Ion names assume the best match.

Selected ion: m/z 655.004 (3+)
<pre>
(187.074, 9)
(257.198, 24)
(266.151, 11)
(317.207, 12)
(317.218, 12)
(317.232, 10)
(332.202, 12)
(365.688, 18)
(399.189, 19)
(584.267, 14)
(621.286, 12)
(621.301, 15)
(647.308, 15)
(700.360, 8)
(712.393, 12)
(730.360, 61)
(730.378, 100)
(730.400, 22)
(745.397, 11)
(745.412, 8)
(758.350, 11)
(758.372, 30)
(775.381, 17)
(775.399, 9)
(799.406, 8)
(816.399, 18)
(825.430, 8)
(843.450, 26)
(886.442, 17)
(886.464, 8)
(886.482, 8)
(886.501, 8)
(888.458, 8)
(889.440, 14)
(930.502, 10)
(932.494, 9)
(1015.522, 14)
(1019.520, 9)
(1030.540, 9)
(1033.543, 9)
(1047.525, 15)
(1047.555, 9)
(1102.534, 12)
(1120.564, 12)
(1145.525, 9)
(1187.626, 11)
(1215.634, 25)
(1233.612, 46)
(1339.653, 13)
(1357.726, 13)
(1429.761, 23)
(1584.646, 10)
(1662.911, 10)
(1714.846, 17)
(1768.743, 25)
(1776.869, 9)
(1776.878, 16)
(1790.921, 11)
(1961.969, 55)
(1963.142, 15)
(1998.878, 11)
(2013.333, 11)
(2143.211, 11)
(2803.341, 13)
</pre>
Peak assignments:
365.688	y7 2+
584.267	int PSVDGQ
621.301	b5
700.360	b12-H2O 2+
730.360	a6
730.378	y7
758.350	b6
816.399	b14 2+
825.430	y8-H2O
843.450	y8
886.442	b7
930.502	y9
1015.522	b8-H2O
1102.534	b9-H2O
1120.564	b9
1187.626	y11-H2O
1215.634	b10-H2O
1233.612	b10
1776.878	y15
ID: SVDYRHKFSLPSVDGQK - 0.99
Modified residues: none | Monoisotopic mass: 1961.9959 Da | Matched intensity: 42% | From protein: Cytokine receptor common subunit gamma (IL2RG, P31785) | Observed mass: 1961.990 Da | Order taken from the database: S1-V2, D3-R5, P11-D14, G15-K17

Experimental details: Biological source: Homo sapiens. HLA-DQ affinity purification with SPVL3 antibody from cell pellets, acid elution, offline C18 RP-HPLC fractionation at pH 2 (2-min fractions), with iRT peptides added; nanoLC C18 gradient, TripleTOF 5600, positive mode IDA with CID. Recorded for this sample: run type: fraction series; material: HLA-homozygous B lymphoblastoid cells; medium: RPMI with 15% fetal bovine serum and sodium pyruvate; extract: HLA-DQ-bound peptides (SPVL3 antibody affinity eluate); fraction: RP-HPLC fraction 19. Digestion: none; peptides measured without protease treatment. Note that the instrument was TripleTOF 5600.